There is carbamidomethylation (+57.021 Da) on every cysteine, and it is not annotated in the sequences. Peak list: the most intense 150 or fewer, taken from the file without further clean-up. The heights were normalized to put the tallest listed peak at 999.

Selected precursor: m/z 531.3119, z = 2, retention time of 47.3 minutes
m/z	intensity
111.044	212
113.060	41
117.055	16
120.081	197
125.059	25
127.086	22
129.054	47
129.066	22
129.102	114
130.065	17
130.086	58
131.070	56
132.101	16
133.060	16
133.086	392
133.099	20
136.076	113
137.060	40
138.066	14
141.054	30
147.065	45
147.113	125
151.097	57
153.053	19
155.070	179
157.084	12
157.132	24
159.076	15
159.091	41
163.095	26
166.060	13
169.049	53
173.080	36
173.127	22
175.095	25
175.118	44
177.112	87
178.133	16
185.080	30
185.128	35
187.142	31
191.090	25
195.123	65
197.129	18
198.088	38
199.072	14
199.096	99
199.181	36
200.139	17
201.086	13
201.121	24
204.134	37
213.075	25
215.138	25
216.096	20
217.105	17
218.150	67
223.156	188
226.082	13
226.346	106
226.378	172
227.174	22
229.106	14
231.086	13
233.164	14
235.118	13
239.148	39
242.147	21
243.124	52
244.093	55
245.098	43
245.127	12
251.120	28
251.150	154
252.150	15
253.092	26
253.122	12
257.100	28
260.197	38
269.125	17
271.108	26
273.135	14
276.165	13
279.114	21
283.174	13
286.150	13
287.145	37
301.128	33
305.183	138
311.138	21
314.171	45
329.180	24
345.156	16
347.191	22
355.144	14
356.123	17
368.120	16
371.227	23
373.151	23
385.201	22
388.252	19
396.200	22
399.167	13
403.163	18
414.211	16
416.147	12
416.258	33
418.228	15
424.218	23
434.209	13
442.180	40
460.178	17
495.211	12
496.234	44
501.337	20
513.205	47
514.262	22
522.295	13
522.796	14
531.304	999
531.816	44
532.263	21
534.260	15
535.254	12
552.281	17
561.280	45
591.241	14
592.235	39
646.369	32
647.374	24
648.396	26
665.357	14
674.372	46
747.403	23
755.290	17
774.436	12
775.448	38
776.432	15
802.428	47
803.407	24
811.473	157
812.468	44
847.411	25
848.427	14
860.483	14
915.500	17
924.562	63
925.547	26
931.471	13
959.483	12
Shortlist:
  HLYFLQLK (0.99)
Modifications: none | Mass error: +2.2 ppm | Explained intensity: 23% | Protein: Tyrosine-protein phosphatase non-receptor type 3 (PTPN3, P26045) | Residues: 124-131 | Taxon: Homo sapiens | Measured neutral mass: 1060.609 Da | Residues whose order the peaks leave open: none
Assigned peaks:
147.113,y1
260.197,y2
388.252,y3
501.337,y4
648.396,y5
811.473,y6
924.562,y7
251.150,b2
414.211,b3
561.280,b4
674.372,b5
802.428,b6
915.500,b7
129.102,y1-18
130.086,y1-17
371.227,y3-17
396.200,b3-18
223.156,a2
646.369,a5
522.796,parent-17^2
552.281,internal YFLQ
120.081,imm. F
136.076,imm. Y
647.374,a5+i

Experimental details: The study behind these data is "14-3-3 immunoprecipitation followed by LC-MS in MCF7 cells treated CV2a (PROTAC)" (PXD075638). Sample origin: Homo sapiens. The sample: strain: MCF7; material: cells; extract: pan-14-3-3 immunoprecipitation. The enzyme used for digestion was trypsin. Mass spectrometer: Orbitrap Exploris 480. Fragmentation method: HCD.